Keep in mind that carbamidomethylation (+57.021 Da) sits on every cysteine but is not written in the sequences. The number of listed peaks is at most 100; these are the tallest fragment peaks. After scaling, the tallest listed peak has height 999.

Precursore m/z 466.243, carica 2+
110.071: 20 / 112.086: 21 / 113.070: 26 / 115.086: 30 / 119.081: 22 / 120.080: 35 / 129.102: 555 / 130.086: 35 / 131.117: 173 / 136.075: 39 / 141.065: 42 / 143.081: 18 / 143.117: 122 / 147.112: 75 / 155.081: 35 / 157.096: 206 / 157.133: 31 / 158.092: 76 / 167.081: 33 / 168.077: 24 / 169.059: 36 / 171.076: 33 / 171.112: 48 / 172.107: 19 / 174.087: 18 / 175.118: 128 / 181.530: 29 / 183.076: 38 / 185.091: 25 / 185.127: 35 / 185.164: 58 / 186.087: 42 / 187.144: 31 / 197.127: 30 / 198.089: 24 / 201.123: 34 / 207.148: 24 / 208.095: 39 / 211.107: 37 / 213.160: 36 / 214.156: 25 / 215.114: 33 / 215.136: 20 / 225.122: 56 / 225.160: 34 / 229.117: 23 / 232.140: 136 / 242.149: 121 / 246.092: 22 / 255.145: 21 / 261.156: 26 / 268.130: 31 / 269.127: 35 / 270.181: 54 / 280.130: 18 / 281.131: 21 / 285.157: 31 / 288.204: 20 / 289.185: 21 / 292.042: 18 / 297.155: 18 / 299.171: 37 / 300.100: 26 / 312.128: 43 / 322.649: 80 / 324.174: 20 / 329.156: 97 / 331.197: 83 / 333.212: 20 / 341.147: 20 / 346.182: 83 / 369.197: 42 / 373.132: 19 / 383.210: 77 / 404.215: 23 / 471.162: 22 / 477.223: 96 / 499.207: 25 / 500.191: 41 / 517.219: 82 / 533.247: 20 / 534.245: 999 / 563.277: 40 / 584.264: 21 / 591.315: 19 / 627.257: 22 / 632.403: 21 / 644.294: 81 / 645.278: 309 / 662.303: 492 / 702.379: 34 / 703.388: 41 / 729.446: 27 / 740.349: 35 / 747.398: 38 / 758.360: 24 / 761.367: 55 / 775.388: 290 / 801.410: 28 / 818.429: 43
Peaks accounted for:
y1 +R 175.12
y2 +G 232.14
y3 +N 346.18
y4 +M 477.22
y5 +G 534.25
y6 +Q 662.30
y7 +L 775.39
b2 +GV 157.10
b3 +L 270.18
y1-NH3 158.09
y2-NH3 215.11
y3-NH3 329.16
y5-NH3 517.22
y6-NH3 645.28
y7-NH3 758.36
a2 129.10
internal VL-CO 185.16
internal QG 186.09
internal VL 213.16
internal LQ-CO 214.16
internal LQ 242.15
internal MN 246.09
internal LQG 299.17
immonium R-NH3 112.09
Leading candidate: GVLQGMNGR
Confidence in the match: 0.99
Mods: none
Formula: C37H66N14O12S
Explained intensity: 60%
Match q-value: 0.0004
Protein match: EMILIN-1 (Emilin1, Q99K41)
Order not shown by the fragments: G1-V2

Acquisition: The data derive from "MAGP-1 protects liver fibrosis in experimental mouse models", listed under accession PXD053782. Organism of origin: Mus musculus. Digestion: trypsin. Measured on LTQ Orbitrap Elite (HCD).